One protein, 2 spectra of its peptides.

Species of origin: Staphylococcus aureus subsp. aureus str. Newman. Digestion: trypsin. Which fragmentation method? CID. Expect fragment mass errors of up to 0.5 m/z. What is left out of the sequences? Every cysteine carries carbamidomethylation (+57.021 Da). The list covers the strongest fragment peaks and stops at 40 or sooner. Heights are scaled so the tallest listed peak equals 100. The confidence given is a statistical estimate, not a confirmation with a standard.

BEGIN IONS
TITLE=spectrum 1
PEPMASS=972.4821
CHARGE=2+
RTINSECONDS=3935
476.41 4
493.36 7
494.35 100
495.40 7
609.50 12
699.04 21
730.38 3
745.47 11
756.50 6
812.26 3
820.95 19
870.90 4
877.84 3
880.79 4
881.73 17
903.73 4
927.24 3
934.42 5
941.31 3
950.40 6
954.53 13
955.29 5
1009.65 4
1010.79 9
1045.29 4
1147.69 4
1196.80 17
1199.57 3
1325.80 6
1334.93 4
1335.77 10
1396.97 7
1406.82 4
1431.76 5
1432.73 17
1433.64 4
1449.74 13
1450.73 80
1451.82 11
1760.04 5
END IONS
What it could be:
1) TSDEDAEWEK(+8.01)K(+8.01)DPLVR(+10.01) [confident, 99%]
Marked peaks: 476.41 is y4-H2O, 494.35 is y4, 495.40 is y4 iso1, 609.50 is y5, 699.04 is y11++, 730.38 is b7-H2O, 745.47 is y6, 756.50 is y12++, 812.26 is y13-H2O++, 820.95 is y13++, 881.73 is y7, 934.42 is b8, 1010.79 is y8, 1045.29 is b9-H2O, 1196.80 is y9, 1199.57 is b10, 1325.80 is y10, 1335.77 is b11, 1396.97 is y11, 1432.73 is b12-H2O, 1450.73 is b12, 1451.82 is b12 iso1, 1760.04 is b15

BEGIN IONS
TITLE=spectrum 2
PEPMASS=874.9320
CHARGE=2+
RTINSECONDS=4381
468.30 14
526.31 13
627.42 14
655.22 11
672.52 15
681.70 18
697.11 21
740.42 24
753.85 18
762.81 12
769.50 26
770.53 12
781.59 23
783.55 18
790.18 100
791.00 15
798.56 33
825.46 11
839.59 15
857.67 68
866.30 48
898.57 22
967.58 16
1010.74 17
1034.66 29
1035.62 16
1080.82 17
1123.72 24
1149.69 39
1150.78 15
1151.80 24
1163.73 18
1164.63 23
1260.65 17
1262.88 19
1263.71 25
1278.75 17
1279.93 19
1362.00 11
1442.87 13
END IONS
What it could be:
1) GLWNEDK(+8.01)ENEVIER(+10.01) [confident, 99%]
Marked peaks: 526.31 is y4, 697.11 is y11++, 769.50 is y6, 770.53 is y6 iso1, 790.18 is y12++, 866.30 is precursor-H2O++, 898.57 is y7, 1034.66 is y8, 1035.62 is y8 iso1, 1149.69 is y9, 1150.78 is y9 iso1, 1278.75 is y10

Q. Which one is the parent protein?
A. Pyruvate dehydrogenase E1 component subunit alpha (pdhA, P60089).

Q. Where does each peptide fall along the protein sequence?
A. TSDEDAEWEKKDPLVR (285-300), GLWNEDKENEVIER (309-322).

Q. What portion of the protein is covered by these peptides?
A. Residues covered: 30; residues in the protein: 370; coverage: 8%.